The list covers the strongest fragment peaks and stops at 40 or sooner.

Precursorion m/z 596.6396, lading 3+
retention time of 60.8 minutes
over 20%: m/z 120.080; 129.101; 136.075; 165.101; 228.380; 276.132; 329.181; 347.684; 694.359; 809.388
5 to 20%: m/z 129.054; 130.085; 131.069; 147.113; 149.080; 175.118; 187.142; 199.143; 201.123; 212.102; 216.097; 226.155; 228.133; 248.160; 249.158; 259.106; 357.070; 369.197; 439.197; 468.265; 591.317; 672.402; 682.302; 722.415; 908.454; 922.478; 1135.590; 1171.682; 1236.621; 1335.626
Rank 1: FQYLTGGLVDPEVHGR
Confidence: 0.99
Lower-ranked matches: n/a
PTMs: none
Theoretical neutral mass: 1786.9002 Da
Precursor error: -1.8 ppm
Cleavages seen: 10 of 15
Protein match: Desmoplakin (DSP, P15924)
Position in protein: 2729-2744
Taxon: Homo sapiens
Measured neutral mass: 1786.897 Da
Specificity: one end was not made by the enzyme
Order taken from the database: F1-Q2, G6-L8, P11-E12, H14-G15
Annotated peaks: 120.080 is Imm-F | 694.359 is y6 | 136.075 is Imm-Y | 276.132 is b2 | 347.684 is y6^2+ | 329.181 is LTGG internal | 809.388 is y7 | 369.197 is y3 | 468.265 is y4 | 1236.621 is y12 | 259.106 is b2-NH3 | 908.454 is y8 | 1135.590 is y11 | 216.097 is TGG internal | 175.118 is y1 | 439.197 is b3 | 228.133 is GGL internal

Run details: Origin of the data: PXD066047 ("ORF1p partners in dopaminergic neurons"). The study covers Homo sapiens and Mus musculus. The study identifies protein partners of endogenous LINE-1 ORF1p in differentiated dopaminergic neurons (human LUHMES and mouse MN9D) by immunoprecipitation with ORF1p antibodies versus rabbit IgG control, followed by quantitative LC-MS/MS. Sample details: material: differentiated dopaminergic neurons. Protein digestion was performed with trypsin. Tandem mass spectra were obtained on Orbitrap Exploris 480 by means of HCD fragmentation.